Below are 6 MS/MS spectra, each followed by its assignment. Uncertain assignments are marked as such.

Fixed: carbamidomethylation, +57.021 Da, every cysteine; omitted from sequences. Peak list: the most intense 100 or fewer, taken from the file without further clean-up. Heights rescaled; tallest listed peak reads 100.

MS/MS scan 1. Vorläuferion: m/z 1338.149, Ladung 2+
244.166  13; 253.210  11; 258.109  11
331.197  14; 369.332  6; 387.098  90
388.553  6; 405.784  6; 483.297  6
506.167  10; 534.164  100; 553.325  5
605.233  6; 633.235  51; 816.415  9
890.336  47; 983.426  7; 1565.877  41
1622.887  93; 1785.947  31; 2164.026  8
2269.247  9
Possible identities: {"CDQ(-17.03)FVQEYGPALIEILEQEVSPK": 0.40, "something unlisted": 0.60}
Explained peaks:
244.166: y2
331.197: y3
816.415: y7
1565.877: y14
1622.887: y15
1785.947: y16
387.098: b3
534.164: b4
633.235: b5
890.336: b7
506.167: a4
258.109: int. QE

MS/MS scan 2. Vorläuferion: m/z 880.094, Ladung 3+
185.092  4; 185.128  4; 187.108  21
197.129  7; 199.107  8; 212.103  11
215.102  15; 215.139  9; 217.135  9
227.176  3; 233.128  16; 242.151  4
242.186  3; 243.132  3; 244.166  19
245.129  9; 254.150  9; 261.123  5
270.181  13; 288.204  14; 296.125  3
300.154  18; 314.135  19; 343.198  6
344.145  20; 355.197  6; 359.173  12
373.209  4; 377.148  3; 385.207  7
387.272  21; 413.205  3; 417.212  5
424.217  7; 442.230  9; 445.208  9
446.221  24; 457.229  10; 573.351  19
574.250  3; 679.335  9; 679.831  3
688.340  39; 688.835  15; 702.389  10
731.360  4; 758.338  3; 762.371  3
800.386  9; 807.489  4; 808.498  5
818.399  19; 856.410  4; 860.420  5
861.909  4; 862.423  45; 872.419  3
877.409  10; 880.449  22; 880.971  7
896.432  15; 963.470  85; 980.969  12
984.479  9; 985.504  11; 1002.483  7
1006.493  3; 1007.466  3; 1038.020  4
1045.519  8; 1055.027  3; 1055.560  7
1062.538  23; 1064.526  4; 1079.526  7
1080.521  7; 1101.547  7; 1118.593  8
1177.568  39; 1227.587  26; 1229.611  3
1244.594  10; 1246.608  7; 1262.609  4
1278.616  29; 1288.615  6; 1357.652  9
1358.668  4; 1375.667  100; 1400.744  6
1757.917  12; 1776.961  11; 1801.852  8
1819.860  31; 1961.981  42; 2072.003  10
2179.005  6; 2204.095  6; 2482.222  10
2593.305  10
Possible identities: {"GTLTSPNFPSPYPTDVTCEWVIR as its M+1 isotope": 0.99}
Explained peaks:
288.204: y2
387.272: y3
573.351: y4
702.389: y5
862.423: y6
963.470: y7
1062.538: y8
1177.568: y9
1278.616: y10
1375.667: y11
688.340: y11 2+
861.909: y14 2+
1819.860: y15
373.209: b4
818.399: b8
1002.483: b10
1262.609: b12
1045.519: y8-NH3
1357.652: y11-H2O
679.335: y11-H2O 2+
1801.852: y15-H2O
1080.521: y18-H2O 2+
254.150: b3-H2O
355.197: b4-H2O
442.230: b5-H2O
800.386: b8-H2O
984.479: b10-H2O
1244.594: b12-H2O
244.166: a3
185.092: int. SP
187.108: int. DV-CO
197.129: int. TL-H2O
199.107: int. PT
212.103: int. PN
215.102: int. DV
215.139: int. TL
217.135: int. FP-CO
233.128: int. PY-CO
245.129: int. FP
261.123: int. PY
296.125: int. PTD-H2O
314.135: int. PTD
359.173: int. PNF
413.205: int. PTDV
445.208: int. PSPY
574.250: int. PYPTD
679.831: y11-H2O 2+ 13C

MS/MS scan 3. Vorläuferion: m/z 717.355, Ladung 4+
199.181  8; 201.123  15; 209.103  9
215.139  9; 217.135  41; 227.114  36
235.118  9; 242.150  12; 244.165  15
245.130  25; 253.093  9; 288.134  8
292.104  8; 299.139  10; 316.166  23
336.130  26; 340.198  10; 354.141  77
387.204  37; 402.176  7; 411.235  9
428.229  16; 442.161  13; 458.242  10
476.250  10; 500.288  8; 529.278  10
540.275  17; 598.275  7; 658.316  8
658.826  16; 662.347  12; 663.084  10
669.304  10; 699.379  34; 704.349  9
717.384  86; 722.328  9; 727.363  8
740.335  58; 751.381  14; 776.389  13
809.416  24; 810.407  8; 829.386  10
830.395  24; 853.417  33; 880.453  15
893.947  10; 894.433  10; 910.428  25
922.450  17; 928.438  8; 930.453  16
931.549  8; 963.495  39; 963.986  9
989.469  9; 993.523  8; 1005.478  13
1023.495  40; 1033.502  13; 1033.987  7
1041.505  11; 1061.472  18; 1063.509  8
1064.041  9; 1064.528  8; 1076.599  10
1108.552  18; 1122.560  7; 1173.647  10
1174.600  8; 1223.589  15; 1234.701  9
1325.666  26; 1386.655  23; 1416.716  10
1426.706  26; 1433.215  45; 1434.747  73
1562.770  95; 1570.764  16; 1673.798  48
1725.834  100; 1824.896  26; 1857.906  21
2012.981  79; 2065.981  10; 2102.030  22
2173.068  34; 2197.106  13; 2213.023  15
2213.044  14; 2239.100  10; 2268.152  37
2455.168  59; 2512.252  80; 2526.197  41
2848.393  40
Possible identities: {"TDHPFAAISTVYHGREPGEFLEALAH as its M+1 isotope": 0.99}
Explained peaks:
227.114: y2
340.198: y3
411.235: y4
540.275: y5
1562.770: y14
1725.834: y15
1824.896: y16
963.495: y17 2+
2012.981: y18
2197.106: y20
2268.152: y21
2512.252: y23
663.084: y24 4+
354.141: b3
669.304: b6
740.335: b7
853.417: b8
1041.505: b10
2065.981: b19
1033.502: b19 2+
2213.044: b20
2455.168: b22
2526.197: b23
209.103: y2-H2O
704.349: y13-H2O 2+
336.130: b3-H2O
722.328: b7-H2O
922.450: b9-H2O
1023.495: b10-H2O
1122.560: b11-H2O
201.123: int. IS
217.135: int. PF-CO
235.118: int. HP
245.130: int. PF
253.093: int. DH
316.166: int. PFA
387.204: int. PFAA
500.288: int. PFAAI

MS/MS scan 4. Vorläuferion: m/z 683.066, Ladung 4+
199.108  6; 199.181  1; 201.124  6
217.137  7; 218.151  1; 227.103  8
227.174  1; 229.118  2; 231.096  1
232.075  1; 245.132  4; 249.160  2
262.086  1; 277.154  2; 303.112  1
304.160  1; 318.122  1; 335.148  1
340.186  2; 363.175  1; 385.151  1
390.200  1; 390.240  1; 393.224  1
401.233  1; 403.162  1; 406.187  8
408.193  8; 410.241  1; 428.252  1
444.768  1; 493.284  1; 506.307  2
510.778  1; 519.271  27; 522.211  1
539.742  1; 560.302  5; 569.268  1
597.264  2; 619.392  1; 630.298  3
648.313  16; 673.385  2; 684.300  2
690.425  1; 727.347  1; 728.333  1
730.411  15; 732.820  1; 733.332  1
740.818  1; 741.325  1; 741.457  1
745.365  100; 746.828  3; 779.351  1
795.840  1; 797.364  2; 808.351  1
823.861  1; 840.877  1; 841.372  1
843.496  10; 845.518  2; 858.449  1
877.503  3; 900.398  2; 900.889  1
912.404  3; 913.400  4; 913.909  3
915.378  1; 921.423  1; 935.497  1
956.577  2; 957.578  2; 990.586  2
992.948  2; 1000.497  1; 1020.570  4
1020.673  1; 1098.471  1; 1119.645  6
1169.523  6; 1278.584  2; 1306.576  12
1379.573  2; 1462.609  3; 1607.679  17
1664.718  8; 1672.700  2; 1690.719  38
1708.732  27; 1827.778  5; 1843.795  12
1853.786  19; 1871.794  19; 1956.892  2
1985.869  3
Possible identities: {"DISSGHSIDWAHWDTYIPELACR": 0.99}
Explained peaks:
335.148: y2
406.187: y3
519.271: y4
648.313: y5
745.365: y6
858.449: y7
229.118: b2
597.264: b6
912.404: b9
1098.471: b10
1169.523: b11
1306.576: b12
746.828: b13 2+
1607.679: b14
1708.732: b15
1871.794: b16
992.948: b17 2+
318.122: y2-NH3
630.298: y5-H2O
727.347: y6-H2O
728.333: y6-NH3
1690.719: b15-H2O
1853.786: b16-H2O
201.124: a2
569.268: a6
1278.584: a12
1843.795: a16
199.108: int. PE-CO
227.103: int. PE
232.075: int. AC
249.160: int. YI-CO
277.154: int. YI
340.186: int. IPE
385.151: int. WDT-H2O
403.162: int. WDT

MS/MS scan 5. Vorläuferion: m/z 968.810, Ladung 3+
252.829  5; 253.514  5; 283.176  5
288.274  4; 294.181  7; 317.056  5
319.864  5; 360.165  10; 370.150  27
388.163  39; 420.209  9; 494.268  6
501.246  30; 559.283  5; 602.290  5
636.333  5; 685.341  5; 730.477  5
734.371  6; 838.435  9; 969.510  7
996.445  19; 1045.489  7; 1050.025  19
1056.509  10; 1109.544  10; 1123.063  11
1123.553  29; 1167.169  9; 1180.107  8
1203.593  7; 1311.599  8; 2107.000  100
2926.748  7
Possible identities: {"(+43.01)-ASWITPVPGGVGPMTVAMLMMNTVDSAK": 0.40, "something unlisted": 0.60}
Explained peaks:
420.209: y4
734.371: y7
996.445: y9
1109.544: y10
1311.599: y12
2107.000: y21
388.163: b3
501.246: b4
602.290: b5
1045.489: y21-NH3 2+
370.150: b3-H2O
360.165: a3
294.181: int. PVP

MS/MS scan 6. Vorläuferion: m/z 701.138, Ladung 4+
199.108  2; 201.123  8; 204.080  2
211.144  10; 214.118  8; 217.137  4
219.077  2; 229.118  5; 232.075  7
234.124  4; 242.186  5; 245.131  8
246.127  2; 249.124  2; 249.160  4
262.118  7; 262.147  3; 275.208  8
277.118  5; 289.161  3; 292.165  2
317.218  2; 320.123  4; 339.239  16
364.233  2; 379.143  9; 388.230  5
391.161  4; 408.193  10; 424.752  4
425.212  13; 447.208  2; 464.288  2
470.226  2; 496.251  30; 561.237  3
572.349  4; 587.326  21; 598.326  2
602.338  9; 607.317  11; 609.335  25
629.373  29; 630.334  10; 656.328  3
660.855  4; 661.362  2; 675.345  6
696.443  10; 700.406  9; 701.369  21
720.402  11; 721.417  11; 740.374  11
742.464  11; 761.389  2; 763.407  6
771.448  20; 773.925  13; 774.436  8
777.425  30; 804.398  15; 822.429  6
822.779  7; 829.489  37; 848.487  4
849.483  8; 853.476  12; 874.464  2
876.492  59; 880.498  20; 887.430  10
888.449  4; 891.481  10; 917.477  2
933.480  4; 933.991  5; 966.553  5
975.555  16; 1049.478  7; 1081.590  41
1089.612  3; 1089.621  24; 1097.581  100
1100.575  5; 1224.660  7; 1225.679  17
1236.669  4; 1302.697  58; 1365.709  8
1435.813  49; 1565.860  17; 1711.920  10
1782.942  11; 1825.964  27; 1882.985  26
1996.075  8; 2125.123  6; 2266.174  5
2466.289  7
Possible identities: {"LLHDQIGVVNFEPLKPLFMLAYSR as its M+1 isotope": 0.99}
Explained peaks:
262.147: y2
425.212: y3
496.251: y4
609.335: y5
740.374: y6
887.430: y7
1097.581: y9
1225.679: y10
1435.813: y12
1711.920: y14
1825.964: y15
364.233: b3
607.317: b5
720.402: b6
777.425: b7
876.492: b8
975.555: b9
1089.612: b10
1236.669: b11
1365.709: b12
408.193: y3-NH3
773.925: y13-H2O 2+
211.144: int. PL
214.118: int. VN
217.137: int. ML-CO
234.124: int. NF-CO
242.186: int. LK
245.131: int. ML
249.124: int. FE-CO
262.118: int. NF
277.118: int. FE
339.239: int. PLK
391.161: int. NFE
602.338: int. PLFML
696.443: int. PLKPLF

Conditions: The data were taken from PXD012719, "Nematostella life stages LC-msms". The sample was taken from Nematostella vectensis. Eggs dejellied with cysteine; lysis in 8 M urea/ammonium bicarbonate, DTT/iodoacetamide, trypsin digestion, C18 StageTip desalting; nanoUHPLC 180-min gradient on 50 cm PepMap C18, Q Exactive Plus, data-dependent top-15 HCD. Proteins were digested with trypsin. Fragment peaks have been charge-reduced to 1+ wherever their charge could be determined.